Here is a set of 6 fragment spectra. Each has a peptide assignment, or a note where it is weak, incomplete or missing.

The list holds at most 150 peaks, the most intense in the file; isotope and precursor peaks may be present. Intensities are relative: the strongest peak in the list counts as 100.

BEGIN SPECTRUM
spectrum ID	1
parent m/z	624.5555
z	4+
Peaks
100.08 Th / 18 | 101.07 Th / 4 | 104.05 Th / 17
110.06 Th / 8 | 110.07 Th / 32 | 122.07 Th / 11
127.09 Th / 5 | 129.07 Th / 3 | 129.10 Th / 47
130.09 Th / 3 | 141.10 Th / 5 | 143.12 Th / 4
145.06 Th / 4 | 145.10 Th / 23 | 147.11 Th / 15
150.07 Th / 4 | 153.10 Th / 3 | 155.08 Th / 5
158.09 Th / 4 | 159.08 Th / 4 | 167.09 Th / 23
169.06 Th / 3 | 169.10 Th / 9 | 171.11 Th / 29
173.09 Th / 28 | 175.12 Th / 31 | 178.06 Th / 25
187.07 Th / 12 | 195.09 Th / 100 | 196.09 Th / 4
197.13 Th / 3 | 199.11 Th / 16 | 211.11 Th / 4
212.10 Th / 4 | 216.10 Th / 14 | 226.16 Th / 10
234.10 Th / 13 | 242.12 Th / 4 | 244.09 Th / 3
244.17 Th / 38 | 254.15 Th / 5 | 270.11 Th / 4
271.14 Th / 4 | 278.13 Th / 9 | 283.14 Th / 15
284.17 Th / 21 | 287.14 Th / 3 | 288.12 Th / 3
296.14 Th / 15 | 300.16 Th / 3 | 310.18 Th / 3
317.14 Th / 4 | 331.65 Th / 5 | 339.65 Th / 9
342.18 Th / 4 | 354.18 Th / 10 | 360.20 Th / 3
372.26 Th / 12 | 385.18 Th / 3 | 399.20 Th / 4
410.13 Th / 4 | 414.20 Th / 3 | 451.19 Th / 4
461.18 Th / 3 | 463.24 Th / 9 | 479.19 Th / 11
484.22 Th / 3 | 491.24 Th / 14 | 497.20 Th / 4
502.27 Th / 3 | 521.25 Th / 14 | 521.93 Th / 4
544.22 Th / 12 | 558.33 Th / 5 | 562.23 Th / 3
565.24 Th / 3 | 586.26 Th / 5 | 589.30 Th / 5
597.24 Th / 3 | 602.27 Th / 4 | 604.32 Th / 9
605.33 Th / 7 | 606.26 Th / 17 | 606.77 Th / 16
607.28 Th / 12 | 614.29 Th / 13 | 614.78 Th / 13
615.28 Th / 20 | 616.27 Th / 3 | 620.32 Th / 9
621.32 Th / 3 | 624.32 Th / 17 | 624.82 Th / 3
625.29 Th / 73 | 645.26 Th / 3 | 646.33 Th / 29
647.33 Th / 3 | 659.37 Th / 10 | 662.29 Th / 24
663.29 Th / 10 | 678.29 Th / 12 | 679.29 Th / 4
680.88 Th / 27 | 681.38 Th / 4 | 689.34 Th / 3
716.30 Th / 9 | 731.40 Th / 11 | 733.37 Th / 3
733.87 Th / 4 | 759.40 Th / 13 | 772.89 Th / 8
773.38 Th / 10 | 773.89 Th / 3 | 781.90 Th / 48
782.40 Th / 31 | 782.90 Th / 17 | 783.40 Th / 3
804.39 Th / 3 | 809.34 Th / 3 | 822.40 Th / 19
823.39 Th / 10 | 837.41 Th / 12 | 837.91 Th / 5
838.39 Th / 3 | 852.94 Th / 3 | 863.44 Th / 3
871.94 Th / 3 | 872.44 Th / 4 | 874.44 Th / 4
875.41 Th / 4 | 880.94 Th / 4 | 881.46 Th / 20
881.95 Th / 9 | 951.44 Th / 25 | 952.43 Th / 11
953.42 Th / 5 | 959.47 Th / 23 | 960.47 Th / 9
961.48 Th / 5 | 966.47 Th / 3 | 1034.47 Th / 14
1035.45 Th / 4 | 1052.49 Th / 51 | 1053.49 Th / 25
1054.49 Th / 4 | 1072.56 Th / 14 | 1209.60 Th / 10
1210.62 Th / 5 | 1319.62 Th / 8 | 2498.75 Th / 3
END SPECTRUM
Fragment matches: 147.11 is y1+; 244.17 is y2+; 372.26 is y3+; 558.33 is y5+; 659.37 is y6+; 959.47 is y9+; 1072.56 is y10+; 1209.60 is y11+; 733.37 is y14++; 781.90 is y15++; 880.94 is y17++; 173.09 is b2+; 287.14 is b4+; 562.23 is b7+; 129.10 is y1-H2O+; 130.09 is y1-NH3+; 226.16 is y2-H2O+; 689.34 is y13-NH3++; 772.89 is y15-H2O++; 773.38 is y15-NH3++; 871.94 is y17-H2O++; 872.44 is y17-NH3++; 155.08 is b2-H2O+; 212.10 is b3-H2O+; 544.22 is b7-H2O+; 716.30 is b9-H2O+; 145.10 is a2+; 216.10 is int TGG; 283.14 is int PAN; 317.14 is int SGAT; 354.18 is int PANA; 414.20 is int LGNE; 491.24 is int PANAH; 604.32 is int PANAHL; 104.05 is imm. M; 110.07 is imm. H; 605.33 is int PANAHL 13C; 733.87 is y14++ 13C; 773.89 is y15-NH3++ 13C; 782.40 is y15++ 13C; 782.90 is y15++ 13C2; 783.40 is y15++ 13C3; 960.47 is y9+ 13C; 961.48 is y9+ 13C2
Best hit: ATGGMSGATPTPANAHLGNETGEKPK as its M+1 isotope, 90%
Theoretical neutral mass: 2493.1918 Da
Backbone bonds with an ion: 14 of 25
Order taken from the database: A1-T2, M5-G7, A8-T9, P10-T11, A13-A15, G18-E20, G22-E23

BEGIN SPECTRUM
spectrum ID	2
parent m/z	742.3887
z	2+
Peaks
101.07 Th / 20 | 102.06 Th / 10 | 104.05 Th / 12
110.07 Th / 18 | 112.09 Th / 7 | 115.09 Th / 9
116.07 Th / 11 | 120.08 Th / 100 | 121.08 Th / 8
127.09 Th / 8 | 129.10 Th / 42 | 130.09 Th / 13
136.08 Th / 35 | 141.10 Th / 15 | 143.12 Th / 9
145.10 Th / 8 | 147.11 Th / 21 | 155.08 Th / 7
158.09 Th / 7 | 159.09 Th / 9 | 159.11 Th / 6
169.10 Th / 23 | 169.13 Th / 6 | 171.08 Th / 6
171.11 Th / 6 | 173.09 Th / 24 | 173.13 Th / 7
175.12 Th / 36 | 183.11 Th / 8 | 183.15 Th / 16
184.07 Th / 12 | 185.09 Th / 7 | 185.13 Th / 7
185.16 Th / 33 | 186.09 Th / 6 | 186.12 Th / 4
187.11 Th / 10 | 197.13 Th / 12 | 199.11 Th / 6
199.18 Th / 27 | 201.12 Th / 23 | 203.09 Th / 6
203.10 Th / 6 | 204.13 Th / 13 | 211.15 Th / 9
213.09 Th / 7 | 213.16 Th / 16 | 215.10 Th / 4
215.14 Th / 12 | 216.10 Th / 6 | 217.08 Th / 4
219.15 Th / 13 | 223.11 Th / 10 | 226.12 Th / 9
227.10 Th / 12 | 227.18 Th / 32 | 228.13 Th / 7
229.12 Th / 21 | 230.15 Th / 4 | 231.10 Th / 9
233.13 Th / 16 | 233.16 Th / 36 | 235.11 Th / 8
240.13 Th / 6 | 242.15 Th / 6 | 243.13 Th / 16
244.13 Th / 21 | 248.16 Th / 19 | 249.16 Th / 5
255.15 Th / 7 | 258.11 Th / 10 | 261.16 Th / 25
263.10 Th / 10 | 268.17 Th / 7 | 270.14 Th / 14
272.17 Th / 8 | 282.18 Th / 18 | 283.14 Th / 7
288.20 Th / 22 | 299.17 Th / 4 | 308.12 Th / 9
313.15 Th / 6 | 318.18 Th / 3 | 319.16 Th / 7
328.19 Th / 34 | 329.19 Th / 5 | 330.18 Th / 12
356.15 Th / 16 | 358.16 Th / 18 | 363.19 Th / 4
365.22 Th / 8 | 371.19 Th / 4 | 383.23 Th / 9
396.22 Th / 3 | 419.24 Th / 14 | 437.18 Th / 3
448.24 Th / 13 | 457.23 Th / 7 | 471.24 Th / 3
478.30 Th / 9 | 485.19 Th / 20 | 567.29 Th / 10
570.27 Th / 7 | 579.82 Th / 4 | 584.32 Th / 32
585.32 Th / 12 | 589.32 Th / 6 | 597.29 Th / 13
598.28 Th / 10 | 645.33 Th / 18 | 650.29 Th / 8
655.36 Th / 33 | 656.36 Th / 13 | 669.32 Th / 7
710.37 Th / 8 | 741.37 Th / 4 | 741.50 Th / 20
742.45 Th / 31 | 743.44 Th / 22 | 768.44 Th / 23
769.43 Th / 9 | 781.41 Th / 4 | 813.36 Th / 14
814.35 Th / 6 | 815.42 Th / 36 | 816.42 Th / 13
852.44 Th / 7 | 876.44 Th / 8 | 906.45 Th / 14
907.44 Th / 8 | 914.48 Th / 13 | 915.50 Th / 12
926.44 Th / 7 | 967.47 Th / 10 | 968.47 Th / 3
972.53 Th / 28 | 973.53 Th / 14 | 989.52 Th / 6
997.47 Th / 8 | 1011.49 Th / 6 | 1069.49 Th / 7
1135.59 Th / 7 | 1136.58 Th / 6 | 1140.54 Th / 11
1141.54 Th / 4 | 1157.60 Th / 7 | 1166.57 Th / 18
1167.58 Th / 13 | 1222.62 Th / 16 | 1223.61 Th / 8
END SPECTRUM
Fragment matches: 175.12 is y1+; 272.17 is y2+; 584.32 is y5+; 655.36 is y6+; 768.44 is y7+; 915.50 is y8+; 972.53 is y9+; 1135.59 is y10+; 1222.62 is y11+; 261.16 is b2+; 158.09 is y1-NH3+; 255.15 is y2-NH3+; 567.29 is y5-NH3+; 330.18 is b3-H2O+; 233.16 is a2+; 282.18 is int IAP; 308.12 is int SYG; 313.15 is int PQS; 318.18 is int GFI; 101.07 is imm. Q; 112.09 is imm. R-NH3; 120.08 is imm. F; 136.08 is imm. Y; 121.08 is imm. F 13C; 585.32 is y5+ 13C; 656.36 is y6+ 13C; 973.53 is y9+ 13C
Best hit: FLSYGFIAPQSPR as its M+1 isotope, 99%
Theoretical neutral mass: 1481.7667 Da
Backbone bonds with an ion: 9 of 12
Order taken from the database: F1-L2, P9-S11

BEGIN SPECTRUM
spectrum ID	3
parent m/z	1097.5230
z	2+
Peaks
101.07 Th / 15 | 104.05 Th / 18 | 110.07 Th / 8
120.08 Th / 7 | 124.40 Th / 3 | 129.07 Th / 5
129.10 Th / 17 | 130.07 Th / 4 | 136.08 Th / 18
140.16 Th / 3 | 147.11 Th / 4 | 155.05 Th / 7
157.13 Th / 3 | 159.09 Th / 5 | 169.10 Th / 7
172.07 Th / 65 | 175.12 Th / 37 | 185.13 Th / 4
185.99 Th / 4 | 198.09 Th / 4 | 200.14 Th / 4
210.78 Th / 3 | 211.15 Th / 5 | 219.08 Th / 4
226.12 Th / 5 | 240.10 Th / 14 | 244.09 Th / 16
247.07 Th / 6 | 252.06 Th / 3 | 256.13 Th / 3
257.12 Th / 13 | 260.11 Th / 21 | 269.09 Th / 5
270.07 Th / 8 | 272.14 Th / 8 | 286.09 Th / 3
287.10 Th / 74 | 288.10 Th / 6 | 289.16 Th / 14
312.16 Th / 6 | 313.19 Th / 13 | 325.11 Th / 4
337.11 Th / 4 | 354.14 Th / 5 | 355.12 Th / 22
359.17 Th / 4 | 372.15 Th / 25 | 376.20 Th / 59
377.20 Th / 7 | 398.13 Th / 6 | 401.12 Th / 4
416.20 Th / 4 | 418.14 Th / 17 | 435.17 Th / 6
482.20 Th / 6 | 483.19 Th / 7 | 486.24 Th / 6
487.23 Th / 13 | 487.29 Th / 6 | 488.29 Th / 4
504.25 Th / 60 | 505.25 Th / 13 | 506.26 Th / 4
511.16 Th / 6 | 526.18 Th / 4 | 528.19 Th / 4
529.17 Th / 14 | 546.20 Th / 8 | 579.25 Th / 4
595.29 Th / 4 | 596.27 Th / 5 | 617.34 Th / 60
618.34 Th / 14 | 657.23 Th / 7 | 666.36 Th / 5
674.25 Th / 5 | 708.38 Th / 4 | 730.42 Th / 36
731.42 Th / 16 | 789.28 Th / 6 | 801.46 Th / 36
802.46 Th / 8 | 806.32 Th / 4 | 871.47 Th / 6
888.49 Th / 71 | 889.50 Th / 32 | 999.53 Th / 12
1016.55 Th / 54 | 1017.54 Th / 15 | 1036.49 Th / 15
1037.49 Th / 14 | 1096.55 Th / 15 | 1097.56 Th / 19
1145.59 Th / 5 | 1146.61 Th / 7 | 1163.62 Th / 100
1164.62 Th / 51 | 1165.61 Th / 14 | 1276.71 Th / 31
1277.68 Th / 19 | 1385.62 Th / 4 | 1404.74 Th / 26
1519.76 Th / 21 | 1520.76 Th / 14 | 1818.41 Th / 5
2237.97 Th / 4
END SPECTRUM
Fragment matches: 175.12 is y1+; 289.16 is y2+; 376.20 is y3+; 504.25 is y4+; 617.34 is y5+; 730.42 is y6+; 801.46 is y7+; 888.49 is y8+; 1016.55 is y9+; 1163.62 is y10+; 1276.71 is y11+; 172.07 is b2+; 287.10 is b3+; 418.14 is b4+; 546.20 is b5+; 789.28 is b7+; 272.14 is y2-NH3+; 359.17 is y3-NH3+; 486.24 is y4-H2O+; 487.23 is y4-NH3+; 871.47 is y8-NH3+; 999.53 is y9-NH3+; 155.05 is b2-NH3+; 269.09 is b3-H2O+; 270.07 is b3-NH3+; 401.12 is b4-NH3+; 528.19 is b5-H2O+; 529.17 is b5-NH3+; 657.23 is b6-NH3+; 157.13 is int AL-CO; 185.13 is int AL; 219.08 is int DM-CO; 244.09 is int QD; 247.07 is int DM; 257.12 is int QQ; 260.11 is int MQ; 372.15 is int QQD; 101.07 is imm. Q; 104.05 is imm. M; 120.08 is imm. F; 288.10 is b3+ 13C; 377.20 is y3+ 13C; 505.25 is y4+ 13C; 506.26 is y4+ 13C2; 618.34 is y5+ 13C; 731.42 is y6+ 13C; 802.46 is y7+ 13C; 889.50 is y8+ 13C; 1164.62 is y10+ 13C
Best hit: NGDMQQDQIFQSALLQSNR as its M+1 isotope, 98%
Theoretical neutral mass: 2192.0280 Da
Backbone bonds with an ion: 16 of 18
Order taken from the database: N1-G2, Q6-D7

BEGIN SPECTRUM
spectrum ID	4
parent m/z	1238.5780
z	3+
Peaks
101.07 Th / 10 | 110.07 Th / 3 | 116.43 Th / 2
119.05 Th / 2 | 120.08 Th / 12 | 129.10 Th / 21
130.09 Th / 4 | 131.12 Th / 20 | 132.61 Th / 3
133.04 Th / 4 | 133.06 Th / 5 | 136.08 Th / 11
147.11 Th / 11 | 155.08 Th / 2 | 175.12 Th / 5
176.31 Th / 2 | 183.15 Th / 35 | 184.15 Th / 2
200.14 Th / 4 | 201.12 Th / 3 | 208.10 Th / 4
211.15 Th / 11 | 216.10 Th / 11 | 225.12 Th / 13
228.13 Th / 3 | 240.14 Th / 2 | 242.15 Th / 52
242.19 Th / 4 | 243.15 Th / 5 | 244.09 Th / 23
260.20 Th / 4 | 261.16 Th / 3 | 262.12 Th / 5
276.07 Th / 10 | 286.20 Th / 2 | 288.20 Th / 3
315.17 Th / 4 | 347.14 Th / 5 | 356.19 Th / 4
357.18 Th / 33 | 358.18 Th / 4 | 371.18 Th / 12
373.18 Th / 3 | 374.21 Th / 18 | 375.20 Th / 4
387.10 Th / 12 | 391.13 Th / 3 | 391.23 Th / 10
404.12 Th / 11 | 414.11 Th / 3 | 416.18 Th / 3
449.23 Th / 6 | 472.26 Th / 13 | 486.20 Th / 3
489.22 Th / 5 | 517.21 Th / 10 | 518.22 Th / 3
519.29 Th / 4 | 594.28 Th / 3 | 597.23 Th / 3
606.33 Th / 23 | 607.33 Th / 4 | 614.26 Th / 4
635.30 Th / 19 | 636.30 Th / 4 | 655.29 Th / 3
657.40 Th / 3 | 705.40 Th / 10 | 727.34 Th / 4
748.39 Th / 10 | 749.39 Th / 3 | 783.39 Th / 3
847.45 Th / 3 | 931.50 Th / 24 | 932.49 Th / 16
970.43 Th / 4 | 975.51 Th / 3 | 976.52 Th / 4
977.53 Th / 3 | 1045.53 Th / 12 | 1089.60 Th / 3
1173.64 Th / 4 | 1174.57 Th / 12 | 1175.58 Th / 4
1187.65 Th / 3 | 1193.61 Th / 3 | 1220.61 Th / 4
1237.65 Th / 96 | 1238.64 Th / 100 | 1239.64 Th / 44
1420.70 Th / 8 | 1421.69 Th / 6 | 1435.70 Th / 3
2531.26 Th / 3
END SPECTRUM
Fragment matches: 147.11 is y1+; 260.20 is y2+; 391.23 is y3+; 519.29 is y4+; 606.33 is y5+; 705.40 is y6+; 931.50 is y8+; 1045.53 is y9+; 1173.64 is y10+; 1435.70 is y12+; 242.15 is b2+; 357.18 is b3+; 517.21 is b4+; 614.26 is b5+; 727.34 is b6+; 129.10 is y1-H2O+; 130.09 is y1-NH3+; 242.19 is y2-H2O+; 374.21 is y3-NH3+; 225.12 is b2-NH3+; 597.23 is b5-NH3+; 970.43 is b8-H2O+; 489.22 is a4+; 315.17 is int VSQ; 347.14 is int SQM; 371.18 is int C(+57.02)PI; 375.20 is int IFN; 404.12 is int QDC(+57.02); 416.18 is int QSEA; 472.26 is int PIFN; 486.20 is int DC(+57.02)PI; 101.07 is imm. Q; 120.08 is imm. F; 133.04 is imm. C(cam); 243.15 is b2+ 13C; 518.22 is b4+ 13C; 607.33 is y5+ 13C
Best hit: IQDC(+57.02)PIFNIQSEAEQNQC(+57.02)TFDKNPEVSQMLK as its M+2 isotope, 80%; IQDC(+57.02)PIFNIQSEAEQN(+0.98)QC(+57.02)TFDKNPEVSQMLK as its M+1 isotope, 5%; IQDC(+57.02)PIFN(+0.98)IQSEAEQNQC(+57.02)TFDKNPEVSQMLK as its M+1 isotope, 5%
The 1 Da shift has two readings: isotope or deamidation.

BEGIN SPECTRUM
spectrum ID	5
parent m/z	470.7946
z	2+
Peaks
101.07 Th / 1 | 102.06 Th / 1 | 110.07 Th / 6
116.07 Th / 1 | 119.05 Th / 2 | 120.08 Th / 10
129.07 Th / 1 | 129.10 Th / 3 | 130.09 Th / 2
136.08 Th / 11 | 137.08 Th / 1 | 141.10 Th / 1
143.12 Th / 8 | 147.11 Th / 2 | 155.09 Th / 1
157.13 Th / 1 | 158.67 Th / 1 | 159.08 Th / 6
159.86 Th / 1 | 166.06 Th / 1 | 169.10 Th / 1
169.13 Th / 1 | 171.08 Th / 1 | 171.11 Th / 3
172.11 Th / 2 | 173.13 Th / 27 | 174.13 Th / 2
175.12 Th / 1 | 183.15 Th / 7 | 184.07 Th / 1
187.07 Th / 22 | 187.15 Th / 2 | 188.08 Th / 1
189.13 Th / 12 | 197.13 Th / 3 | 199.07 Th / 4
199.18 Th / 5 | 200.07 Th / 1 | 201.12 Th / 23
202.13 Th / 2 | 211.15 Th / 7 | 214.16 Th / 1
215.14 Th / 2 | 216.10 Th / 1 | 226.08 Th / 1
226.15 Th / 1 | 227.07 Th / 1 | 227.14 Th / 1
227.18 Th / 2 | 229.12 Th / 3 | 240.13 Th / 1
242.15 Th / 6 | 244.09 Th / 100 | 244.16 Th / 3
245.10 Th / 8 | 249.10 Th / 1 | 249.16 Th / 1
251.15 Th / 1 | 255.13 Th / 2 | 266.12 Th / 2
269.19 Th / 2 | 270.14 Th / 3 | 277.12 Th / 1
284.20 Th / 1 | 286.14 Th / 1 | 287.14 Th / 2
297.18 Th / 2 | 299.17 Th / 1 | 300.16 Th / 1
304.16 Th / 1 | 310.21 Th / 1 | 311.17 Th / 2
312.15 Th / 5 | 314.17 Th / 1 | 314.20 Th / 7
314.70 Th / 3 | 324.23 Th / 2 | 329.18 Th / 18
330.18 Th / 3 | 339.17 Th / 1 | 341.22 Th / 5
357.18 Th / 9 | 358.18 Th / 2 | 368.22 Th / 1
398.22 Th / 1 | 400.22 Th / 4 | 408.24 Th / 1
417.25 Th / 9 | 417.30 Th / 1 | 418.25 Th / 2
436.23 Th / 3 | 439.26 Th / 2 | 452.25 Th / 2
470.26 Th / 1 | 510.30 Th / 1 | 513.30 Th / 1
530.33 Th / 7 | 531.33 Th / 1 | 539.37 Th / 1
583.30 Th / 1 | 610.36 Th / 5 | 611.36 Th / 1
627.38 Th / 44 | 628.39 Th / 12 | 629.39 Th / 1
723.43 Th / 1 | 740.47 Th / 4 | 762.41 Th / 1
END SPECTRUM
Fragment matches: 189.13 is y1+; 304.16 is y2+; 417.25 is y3+; 530.33 is y4+; 627.38 is y5+; 314.20 is y5++; 740.47 is y6+; 201.12 is b2+; 172.11 is y1-NH3+; 287.14 is y2-NH3+; 400.22 is y3-NH3+; 513.30 is y4-NH3+; 610.36 is y5-NH3+; 173.13 is a2+; 324.23 is int LIP; 439.26 is int PLLD; 174.13 is a2+ 13C; 202.13 is b2+ 13C; 314.70 is y5++ 13C; 418.25 is y3+ 13C; 531.33 is y4+ 13C; 628.39 is y5+ 13C; 629.39 is y5+ 13C2
Best hit: SLIPLLDR(+14.02), 90%
Theoretical neutral mass: 939.5753 Da
Backbone bonds with an ion: 6 of 7
Order taken from the database: S1-L2

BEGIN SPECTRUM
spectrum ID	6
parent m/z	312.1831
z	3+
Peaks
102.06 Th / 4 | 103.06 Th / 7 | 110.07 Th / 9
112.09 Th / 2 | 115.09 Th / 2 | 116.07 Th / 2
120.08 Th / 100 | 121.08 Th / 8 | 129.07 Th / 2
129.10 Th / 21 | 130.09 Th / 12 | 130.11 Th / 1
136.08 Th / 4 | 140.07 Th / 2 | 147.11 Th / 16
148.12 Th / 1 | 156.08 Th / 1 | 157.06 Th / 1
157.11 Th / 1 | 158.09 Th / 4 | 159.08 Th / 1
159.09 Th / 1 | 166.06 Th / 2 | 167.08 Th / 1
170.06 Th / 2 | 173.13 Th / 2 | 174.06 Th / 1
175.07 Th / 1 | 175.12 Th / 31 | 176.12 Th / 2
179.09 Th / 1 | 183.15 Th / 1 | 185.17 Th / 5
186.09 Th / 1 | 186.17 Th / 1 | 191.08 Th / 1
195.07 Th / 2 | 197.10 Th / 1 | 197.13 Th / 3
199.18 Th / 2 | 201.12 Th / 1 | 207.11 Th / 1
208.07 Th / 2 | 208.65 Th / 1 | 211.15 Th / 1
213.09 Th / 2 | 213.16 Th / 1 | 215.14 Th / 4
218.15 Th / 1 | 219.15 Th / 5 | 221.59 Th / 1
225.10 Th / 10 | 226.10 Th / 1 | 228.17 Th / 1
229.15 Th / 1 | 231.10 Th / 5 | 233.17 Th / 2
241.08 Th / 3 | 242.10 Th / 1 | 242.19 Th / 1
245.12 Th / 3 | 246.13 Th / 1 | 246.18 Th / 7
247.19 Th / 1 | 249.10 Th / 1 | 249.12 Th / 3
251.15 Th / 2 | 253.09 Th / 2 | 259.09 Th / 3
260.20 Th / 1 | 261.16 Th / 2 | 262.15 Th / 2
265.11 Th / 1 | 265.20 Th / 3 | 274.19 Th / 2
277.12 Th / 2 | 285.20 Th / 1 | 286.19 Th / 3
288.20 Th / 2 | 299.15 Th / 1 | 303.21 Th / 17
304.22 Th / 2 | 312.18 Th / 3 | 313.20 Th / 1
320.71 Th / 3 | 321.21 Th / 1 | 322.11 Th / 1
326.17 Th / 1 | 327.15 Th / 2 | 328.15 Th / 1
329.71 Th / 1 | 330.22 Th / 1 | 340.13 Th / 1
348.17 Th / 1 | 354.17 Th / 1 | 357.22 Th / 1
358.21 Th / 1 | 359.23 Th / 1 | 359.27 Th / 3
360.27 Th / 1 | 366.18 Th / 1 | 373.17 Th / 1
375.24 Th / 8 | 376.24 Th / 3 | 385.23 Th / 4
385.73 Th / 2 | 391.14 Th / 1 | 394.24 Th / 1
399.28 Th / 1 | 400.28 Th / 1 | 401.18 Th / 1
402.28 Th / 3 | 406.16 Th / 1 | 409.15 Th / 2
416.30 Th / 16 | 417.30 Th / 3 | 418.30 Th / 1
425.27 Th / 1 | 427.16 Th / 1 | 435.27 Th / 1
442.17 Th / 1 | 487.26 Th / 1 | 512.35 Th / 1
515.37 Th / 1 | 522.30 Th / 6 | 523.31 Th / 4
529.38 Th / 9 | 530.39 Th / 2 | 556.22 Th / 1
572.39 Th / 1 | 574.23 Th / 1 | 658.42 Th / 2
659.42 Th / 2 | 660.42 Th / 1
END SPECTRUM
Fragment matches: 147.11 is y1+; 260.20 is y2+; 416.30 is y3+; 208.65 is y3++; 529.38 is y4+; 265.20 is y4++; 658.42 is y5+; 329.71 is y5++; 394.24 is y6++; 277.12 is b2+; 406.16 is b3+; 129.10 is y1-H2O+; 130.09 is y1-NH3+; 242.19 is y2-H2O+; 399.28 is y3-NH3+; 512.35 is y4-NH3+; 320.71 is y5-H2O++; 385.23 is y6-H2O++; 249.12 is a2+; 231.10 is int EE-CO; 241.08 is int EE-H2O; 259.09 is int EE; 102.06 is imm. E; 112.09 is imm. R-NH3; 120.08 is imm. F; 121.08 is imm. F 13C; 130.11 is y1-H2O+ 13C; 148.12 is y1+ 13C; 321.21 is y5-H2O++ 13C; 330.22 is y5++ 13C; 385.73 is y6-H2O++ 13C; 417.30 is y3+ 13C; 418.30 is y3+ 13C2; 530.39 is y4+ 13C
Best hit: FEELRIK, 70%; EEIFRLK, 25%
More than one peptide fits the precursor and some of the fragments.

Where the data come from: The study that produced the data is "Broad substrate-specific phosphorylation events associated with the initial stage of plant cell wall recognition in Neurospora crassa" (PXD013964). Taxonomy: Neurospora crassa. Sample conditions: strain: FGSC 2489; genotype: wild type; medium: Vogel's salts, pre-grown on 2% sucrose; treatment: cellobiose; dose: 0.5%; time: 2 minute. Protein digestion was performed with trypsin. Instrument used: Q Exactive.